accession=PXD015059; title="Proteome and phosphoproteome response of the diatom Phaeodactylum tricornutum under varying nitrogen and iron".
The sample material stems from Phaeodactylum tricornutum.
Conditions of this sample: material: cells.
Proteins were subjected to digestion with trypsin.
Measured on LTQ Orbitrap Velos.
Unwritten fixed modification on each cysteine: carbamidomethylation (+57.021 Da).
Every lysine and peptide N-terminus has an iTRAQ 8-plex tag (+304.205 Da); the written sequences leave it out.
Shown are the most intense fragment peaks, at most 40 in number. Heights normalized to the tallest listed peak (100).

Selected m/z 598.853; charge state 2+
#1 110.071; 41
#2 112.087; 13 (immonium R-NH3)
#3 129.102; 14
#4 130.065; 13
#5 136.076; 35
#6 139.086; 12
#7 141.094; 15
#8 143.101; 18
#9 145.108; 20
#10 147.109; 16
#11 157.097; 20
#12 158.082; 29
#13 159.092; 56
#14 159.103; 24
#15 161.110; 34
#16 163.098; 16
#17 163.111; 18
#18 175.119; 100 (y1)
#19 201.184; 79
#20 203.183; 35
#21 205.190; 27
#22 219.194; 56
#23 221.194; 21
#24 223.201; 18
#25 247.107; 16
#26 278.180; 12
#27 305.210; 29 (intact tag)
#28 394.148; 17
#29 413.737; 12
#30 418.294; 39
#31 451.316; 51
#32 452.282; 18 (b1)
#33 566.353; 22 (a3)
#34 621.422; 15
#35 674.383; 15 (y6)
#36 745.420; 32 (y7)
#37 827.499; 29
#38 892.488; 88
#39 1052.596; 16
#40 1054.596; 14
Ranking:
  FAASVLER (85%)
Calculated mass: 1195.6868 Da; Species: Phaeodactylum tricornutum; Residues the ladder does not order: A3-E7